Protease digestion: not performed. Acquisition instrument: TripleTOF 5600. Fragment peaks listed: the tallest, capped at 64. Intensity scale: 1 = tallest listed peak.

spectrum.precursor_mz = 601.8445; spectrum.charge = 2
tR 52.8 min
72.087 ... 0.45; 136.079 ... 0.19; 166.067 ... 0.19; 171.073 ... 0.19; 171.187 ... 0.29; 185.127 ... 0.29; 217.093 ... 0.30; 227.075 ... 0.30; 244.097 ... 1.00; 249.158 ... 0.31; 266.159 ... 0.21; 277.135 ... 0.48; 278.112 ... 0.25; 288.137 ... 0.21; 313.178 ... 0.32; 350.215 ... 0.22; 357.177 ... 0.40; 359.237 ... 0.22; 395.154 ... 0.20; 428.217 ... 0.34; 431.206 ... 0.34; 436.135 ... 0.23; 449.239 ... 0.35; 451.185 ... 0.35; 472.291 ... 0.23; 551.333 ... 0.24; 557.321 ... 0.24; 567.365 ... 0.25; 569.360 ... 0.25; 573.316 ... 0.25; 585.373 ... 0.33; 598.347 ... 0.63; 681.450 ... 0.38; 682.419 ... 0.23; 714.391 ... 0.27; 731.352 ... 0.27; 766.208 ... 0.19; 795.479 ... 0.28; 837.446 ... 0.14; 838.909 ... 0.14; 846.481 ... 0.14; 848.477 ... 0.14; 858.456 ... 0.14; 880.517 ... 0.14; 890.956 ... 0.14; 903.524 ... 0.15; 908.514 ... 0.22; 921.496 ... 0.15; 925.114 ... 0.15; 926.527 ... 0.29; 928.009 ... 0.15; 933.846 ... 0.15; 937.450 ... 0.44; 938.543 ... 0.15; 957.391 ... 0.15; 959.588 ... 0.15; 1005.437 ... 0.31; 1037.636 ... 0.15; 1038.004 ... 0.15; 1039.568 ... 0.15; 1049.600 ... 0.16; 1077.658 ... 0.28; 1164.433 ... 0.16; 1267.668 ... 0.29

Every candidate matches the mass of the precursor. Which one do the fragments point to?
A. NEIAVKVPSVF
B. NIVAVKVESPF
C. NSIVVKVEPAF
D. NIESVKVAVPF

Choice A, NEIAVKVPSVF.

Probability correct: 98%
Ion assignments:
ion	m/z
b2	244.097
b3	357.177
y4	449.239
b4	428.217
y9	959.588
b9	938.543
b9-NH3	921.496